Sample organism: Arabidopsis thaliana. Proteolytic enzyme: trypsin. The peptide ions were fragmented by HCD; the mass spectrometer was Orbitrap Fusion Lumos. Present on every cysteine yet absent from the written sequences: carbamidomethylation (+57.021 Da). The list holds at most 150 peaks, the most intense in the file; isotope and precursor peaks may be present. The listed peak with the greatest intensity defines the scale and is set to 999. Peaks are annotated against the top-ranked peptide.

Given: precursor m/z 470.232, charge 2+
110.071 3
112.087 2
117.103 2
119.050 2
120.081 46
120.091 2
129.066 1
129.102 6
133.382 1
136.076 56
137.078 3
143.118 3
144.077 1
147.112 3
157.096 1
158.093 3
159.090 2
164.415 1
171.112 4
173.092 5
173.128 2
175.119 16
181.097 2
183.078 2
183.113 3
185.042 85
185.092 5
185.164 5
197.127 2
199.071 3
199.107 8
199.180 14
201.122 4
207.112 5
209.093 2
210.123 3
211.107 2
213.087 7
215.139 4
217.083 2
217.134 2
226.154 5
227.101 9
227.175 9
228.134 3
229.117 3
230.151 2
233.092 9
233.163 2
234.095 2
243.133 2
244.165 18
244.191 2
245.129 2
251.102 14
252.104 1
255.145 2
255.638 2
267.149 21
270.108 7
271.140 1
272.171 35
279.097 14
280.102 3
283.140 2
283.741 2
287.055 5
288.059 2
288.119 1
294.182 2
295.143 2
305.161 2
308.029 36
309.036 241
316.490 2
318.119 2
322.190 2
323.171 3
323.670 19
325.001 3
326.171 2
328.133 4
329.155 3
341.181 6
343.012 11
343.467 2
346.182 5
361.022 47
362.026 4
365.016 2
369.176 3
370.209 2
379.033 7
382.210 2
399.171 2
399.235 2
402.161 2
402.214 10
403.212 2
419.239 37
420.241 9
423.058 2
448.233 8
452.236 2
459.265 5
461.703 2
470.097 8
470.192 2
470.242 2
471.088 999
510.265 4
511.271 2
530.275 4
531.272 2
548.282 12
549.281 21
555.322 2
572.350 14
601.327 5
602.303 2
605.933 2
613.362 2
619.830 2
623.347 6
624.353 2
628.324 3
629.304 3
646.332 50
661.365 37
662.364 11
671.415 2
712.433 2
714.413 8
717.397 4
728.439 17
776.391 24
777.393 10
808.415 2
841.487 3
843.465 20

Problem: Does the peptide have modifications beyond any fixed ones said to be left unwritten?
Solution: None.

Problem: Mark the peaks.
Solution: 175.119 [y1], 322.190 [y2], 419.239 [y3], 548.282 [y4], 661.365 [y5], 776.391 [y6], 279.097 [b2], 158.093 [y1-NH3], 305.161 [y2-NH3], 402.214 [y3-NH3], 530.275 [y4-H2O], 251.102 [a2], 112.087 [imm R-NH3], 120.081 [imm F], 136.076 [imm Y], 137.078 [imm Y 13C], 252.104 [a2 13C], 280.102 [b2 13C], 420.241 [y3 13C], 662.364 [y5 13C], 777.393 [y6 13C]

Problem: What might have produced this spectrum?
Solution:
  YDLEPFR | 0.99

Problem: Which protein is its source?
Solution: mRNA guanylyltransferase (At3g09100, F4IYM6), residues 490 to 496; the same sequence is also encoded elsewhere (other genes: 2).

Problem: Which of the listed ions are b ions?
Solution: b2.